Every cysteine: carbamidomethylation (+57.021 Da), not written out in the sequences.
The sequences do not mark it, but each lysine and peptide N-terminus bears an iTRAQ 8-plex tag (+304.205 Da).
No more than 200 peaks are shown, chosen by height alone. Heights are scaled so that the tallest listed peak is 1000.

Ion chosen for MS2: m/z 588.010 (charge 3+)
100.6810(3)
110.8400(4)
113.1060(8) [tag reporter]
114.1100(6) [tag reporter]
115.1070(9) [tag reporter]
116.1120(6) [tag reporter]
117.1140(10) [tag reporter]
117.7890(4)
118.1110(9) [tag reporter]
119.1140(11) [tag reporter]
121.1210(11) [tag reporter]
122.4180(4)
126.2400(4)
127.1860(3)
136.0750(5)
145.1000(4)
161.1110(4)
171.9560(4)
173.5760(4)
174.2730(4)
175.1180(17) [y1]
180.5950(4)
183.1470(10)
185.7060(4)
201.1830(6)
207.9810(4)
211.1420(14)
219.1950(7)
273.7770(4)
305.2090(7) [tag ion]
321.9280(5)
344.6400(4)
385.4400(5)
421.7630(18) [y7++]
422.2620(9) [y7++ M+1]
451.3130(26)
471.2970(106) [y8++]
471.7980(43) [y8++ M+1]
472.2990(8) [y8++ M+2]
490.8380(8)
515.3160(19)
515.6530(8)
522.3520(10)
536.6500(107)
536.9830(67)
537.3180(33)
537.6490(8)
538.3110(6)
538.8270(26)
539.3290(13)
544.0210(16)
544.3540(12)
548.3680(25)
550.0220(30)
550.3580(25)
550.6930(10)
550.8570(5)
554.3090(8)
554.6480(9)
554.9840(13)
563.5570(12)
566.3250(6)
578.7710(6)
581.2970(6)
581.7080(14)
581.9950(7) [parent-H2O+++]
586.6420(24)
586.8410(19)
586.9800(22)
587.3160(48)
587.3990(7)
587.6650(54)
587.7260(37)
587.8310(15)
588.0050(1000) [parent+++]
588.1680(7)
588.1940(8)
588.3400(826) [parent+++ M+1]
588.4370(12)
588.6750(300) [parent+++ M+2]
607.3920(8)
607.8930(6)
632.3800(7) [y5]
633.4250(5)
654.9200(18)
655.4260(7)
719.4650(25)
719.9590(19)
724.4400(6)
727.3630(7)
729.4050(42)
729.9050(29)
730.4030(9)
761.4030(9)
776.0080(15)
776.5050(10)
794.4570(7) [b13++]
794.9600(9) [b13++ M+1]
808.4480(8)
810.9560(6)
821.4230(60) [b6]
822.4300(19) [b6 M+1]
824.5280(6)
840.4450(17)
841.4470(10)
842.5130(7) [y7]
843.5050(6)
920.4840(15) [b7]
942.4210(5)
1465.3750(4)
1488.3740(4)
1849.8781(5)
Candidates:
- GSTGVDVPITSLRR	90%
Molecular formula: C68[13C]7H132N23[15N]O24
Calculated mass: 1761.0052 Da
Explained intensity: 68%
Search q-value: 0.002
Organism: Phaeodactylum tricornutum

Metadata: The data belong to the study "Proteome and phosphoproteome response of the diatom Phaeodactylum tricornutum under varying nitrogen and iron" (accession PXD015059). Sample: Phaeodactylum tricornutum. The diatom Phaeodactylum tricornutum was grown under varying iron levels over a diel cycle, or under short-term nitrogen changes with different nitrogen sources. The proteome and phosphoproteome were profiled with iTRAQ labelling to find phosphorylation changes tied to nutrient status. Recorded for this sample: material: cells. Cleaved with trypsin. Instrument used: LTQ Orbitrap Velos.